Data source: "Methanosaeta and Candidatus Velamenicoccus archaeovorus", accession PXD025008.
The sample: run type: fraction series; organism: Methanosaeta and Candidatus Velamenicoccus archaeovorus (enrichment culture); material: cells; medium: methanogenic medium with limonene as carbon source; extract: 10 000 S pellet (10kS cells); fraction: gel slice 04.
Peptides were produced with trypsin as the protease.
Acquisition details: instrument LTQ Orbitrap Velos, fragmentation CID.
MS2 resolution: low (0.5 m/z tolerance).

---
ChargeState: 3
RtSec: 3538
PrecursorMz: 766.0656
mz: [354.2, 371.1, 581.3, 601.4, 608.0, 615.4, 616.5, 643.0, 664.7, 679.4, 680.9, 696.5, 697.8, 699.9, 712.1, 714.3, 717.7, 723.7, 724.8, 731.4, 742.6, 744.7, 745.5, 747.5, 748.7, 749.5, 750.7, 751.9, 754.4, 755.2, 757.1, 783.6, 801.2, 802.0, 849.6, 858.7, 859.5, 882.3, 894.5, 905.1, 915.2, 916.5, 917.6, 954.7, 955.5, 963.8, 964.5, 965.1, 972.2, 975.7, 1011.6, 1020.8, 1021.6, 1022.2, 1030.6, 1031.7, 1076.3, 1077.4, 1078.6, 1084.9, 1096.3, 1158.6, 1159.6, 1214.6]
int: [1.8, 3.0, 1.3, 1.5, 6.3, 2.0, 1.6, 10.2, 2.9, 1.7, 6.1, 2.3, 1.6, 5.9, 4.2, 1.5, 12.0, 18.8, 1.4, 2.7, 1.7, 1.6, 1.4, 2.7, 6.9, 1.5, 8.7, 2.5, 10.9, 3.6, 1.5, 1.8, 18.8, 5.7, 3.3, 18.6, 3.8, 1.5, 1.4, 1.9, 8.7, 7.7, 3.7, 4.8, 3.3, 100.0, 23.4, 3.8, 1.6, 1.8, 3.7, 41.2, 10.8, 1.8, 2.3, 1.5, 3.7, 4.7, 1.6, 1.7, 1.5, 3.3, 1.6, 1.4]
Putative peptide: GAQNPLDTTAIHPESYLIVEK
Certainty: 0.99
Modifications: none
Theoretical neutral mass: 2295.1747 Da
Error: +0.1 ppm
Intensity explained: 62%
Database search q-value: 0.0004
Measured neutral mass: 2295.175 Da
Interpreted peaks:
371.1  b4
608.0  y10²⁺
643.0  y17³⁺
664.7  y11²⁺
680.9  y18³⁺
699.9  y12²⁺
723.7  b14²⁺ or y19³⁺
750.7  y13²⁺
801.2  y14²⁺
849.6  y15-H2O²⁺
858.7  y15²⁺
915.2  y16²⁺
954.7  y17-H2O²⁺
963.8  y17²⁺
1020.8  y18²⁺
1077.4  y9
1078.6  y9 isotope